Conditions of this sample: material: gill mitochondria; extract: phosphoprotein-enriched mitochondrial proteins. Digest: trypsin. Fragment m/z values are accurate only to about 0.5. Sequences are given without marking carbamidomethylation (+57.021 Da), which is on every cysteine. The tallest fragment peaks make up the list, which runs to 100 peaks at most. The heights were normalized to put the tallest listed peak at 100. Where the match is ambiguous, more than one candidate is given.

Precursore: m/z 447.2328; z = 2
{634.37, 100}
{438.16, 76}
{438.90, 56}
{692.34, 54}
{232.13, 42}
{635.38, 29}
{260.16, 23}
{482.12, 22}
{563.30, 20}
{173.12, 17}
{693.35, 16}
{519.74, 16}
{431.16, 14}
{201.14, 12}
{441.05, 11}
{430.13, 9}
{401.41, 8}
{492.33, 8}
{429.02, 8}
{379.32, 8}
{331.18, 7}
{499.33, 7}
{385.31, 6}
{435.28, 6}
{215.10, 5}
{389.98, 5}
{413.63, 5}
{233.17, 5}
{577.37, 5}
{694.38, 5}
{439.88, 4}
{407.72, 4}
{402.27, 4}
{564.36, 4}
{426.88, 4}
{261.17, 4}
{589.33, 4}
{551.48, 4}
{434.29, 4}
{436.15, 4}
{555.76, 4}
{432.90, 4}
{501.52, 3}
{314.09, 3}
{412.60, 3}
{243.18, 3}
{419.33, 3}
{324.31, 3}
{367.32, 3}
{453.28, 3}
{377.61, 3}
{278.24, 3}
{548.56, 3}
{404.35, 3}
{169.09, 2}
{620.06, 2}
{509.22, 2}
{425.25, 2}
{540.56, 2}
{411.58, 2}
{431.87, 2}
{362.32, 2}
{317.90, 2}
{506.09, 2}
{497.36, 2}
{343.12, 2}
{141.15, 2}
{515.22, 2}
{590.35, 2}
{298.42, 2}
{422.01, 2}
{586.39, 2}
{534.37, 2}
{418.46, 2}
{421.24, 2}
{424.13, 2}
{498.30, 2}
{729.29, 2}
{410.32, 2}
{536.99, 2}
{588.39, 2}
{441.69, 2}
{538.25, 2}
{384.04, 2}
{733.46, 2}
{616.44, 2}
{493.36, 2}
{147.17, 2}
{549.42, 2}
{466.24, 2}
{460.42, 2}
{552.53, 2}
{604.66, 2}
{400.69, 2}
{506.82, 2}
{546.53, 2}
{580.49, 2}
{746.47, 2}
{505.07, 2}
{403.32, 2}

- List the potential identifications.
  #1 CVAALTMK (prob. 99%)

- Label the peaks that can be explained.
  * 278.24 = y2
* 379.32 = y3
* 492.33 = y4
* 563.30 = y5
* 634.37 = y6
* 260.16 = b2
* 331.18 = b3
* 515.22 = b5
* 497.36 = b5-H2O
* 232.13 = a2
* 438.16 = parent-H2O^2
* 493.36 = y4 13C
* 564.36 = y5 13C
* 635.38 = y6 13C

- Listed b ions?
  b2, b3 and b5.

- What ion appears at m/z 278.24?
  The peak at m/z 278.24 is the ion y2, which here means the last 2 residues (MK), charge 1+.